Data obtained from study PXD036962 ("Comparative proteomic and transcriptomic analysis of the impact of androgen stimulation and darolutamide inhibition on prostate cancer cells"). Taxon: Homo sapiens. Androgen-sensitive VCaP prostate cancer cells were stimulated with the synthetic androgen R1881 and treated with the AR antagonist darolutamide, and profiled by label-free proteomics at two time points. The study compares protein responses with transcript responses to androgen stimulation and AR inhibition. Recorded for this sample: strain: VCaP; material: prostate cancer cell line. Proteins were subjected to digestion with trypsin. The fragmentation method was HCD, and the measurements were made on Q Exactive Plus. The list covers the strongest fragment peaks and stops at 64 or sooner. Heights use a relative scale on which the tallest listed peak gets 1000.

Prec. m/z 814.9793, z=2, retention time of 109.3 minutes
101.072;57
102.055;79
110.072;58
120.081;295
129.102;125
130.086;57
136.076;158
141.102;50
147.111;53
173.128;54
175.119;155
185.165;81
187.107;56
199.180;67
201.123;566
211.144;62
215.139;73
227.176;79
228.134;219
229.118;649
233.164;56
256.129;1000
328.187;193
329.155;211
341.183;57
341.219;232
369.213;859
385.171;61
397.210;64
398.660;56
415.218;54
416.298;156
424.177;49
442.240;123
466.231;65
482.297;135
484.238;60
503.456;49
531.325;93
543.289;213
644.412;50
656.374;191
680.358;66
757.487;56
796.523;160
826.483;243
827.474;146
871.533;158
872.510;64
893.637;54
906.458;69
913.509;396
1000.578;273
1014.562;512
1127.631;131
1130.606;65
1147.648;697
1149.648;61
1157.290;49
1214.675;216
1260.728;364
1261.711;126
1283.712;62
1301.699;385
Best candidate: [Formyl]-NLLIFENLIDLKR
ID confidence: 85%
Modified residues: formylation on the N-terminus; Monoisotopic mass: 1627.9297 Da; Precursor mass error: +8.8 ppm; Explained intensity: 54%; Cleavages seen: 10 of 12; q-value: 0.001; Source protein: DNA-dependent protein kinase catalytic subunit (PRKDC, P78527); Location: 1974-1986; Organism: Homo sapiens; Neutral mass: 1627.944 Da
Annotated peaks:
imm E	102.055
imm F	120.081
y1	175.119
LL-CO internal	199.180
ID-CO internal	201.123
LL internal	227.176
a2	228.134
ID internal	229.118
b2	256.129
a3	341.219
b3	369.213
y3	416.298
b4	482.297
y4	531.325
y5	644.412
y6	757.487
y7	871.533
y8	1000.578
y9	1147.648
y10	1260.728